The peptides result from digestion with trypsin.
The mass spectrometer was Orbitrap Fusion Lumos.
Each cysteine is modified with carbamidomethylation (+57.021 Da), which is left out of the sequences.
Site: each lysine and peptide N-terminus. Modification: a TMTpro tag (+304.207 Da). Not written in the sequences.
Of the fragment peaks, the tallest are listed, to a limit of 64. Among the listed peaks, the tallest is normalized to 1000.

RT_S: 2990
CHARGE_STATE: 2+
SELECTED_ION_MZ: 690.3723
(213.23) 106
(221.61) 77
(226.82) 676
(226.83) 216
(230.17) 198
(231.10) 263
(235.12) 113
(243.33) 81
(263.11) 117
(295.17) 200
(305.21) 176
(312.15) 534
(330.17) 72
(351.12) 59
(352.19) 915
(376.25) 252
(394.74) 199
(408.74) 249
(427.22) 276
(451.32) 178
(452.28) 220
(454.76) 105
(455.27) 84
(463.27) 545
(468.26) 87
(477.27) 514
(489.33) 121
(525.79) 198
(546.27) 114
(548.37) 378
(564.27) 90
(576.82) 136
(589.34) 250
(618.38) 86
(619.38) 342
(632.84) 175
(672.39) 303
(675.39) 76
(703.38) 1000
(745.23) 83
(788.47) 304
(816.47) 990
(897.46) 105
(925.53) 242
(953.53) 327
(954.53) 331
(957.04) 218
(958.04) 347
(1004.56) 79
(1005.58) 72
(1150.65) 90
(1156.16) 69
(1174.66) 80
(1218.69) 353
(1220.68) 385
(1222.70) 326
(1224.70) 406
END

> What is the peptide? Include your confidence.
FHNIHPVDP
ID confidence: very strong, 99%

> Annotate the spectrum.
231.10 y(2) +DP | 330.17 y(3) +V | 427.22 y(4) +P | 564.27 y(5) +H | 452.28 b(1) +F | 589.34 b(2) +H | 703.38 b(3) +N | 816.47 b(4) +I | 408.74 b(4)²⁺ | 953.53 b(5) +H | 477.27 b(5)²⁺ | 525.79 b(6)²⁺ +P | 632.84 b(8)²⁺ +VD | 312.15 y(3)-H2O | 546.27 y(5)-H2O | 468.26 b(5)-H2O²⁺ | 675.39 a(3) | 788.47 a(4) | 925.53 a(5) | 305.21 whole tag | 954.53 b(5) 13C

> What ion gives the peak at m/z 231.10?
The peak at m/z 231.10 is assigned to y(2), which represents the last 2 residues (DP), charge 1+.

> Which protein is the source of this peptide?
Amino acid ABC transporter, periplasmic amino acid-binding (Bd2089, Q6MLC3), residues 249 to 257.

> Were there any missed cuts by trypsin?
No site was missed.

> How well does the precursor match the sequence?
The m/z should be 690.3732 in theory, so the error is -1.3 ppm.